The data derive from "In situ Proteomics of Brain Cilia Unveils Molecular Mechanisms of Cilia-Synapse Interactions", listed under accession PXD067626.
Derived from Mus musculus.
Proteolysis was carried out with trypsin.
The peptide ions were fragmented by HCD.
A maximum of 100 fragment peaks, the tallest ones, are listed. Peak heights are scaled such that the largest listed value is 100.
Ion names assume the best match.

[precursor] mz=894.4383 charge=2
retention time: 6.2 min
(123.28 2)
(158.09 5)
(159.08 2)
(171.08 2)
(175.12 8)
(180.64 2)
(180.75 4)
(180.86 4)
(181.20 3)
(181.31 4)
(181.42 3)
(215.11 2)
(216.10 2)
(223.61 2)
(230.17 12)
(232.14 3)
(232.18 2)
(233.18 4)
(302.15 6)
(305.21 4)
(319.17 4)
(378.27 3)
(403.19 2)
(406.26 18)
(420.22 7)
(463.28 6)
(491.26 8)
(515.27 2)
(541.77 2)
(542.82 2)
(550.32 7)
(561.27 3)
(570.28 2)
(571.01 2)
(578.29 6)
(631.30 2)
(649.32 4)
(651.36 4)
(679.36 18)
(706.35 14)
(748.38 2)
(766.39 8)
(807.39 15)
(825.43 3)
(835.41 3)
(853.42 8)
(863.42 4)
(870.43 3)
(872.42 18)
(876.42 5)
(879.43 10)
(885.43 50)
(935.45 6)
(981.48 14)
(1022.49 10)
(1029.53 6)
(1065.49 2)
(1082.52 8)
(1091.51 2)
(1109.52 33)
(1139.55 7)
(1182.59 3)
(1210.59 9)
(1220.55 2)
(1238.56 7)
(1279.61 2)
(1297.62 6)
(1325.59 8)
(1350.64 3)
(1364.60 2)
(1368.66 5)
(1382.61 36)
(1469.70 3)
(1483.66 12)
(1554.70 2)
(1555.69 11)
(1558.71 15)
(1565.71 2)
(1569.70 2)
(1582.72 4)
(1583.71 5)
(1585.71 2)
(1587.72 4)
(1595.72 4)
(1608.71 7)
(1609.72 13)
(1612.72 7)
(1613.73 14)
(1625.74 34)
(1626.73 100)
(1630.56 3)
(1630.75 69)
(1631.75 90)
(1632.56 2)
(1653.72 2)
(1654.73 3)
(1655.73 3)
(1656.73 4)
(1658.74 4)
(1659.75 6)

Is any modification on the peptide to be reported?
Yes. What should be reported: a TMTpro tag on the N-terminus.

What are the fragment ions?
175.12: y1 +R | 232.14: y2 +G | 319.17: y3 +S | 420.22: y4 +T | 491.26: y5 +A | 578.29: y6 +S | 649.32: y7 +A | 706.35: y8 +G | 807.39: y9 +T | 935.45: y10 +Q | 1022.49: y11 +S | 1109.52: y12 +S | 1238.56: y13 +E | 1325.59: y14 +S | 1382.61: y15 +G | 406.26: b1 +(+304.21)-T | 463.28: b2 +G | 550.32: b3 +S | 679.36: b4 +E | 766.39: b5 +S | 853.42: b6 +S | 981.48: b7 +Q | 1082.52: b8 +T | 1139.55: b9 +G | 1210.59: b10 +A | 1297.62: b11 +S | 1368.66: b12 +A | 1469.70: b13 +T | 158.09: y1-NH3 | 215.11: y2-NH3 | 302.15: y3-NH3 | 403.19: y4-NH3 | 1091.51: y12-H2O | 1220.55: y13-H2O | 1364.60: y15-H2O | 748.38: b5-H2O | 835.41: b6-H2O | 1065.49: b8-NH3 | 1279.61: b11-H2O | 1350.64: b12-H2O | 378.27: a1 | 651.36: a4 | 825.43: a6 | 1182.59: a10 | 885.43: precursor-H2O(2+) | 159.08: TG internal | 216.10: SQ internal | 305.21: intact tag

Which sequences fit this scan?
  (+304.21)-TGSESSQTGASATSGR - confident, 99%

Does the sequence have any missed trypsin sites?
Zero.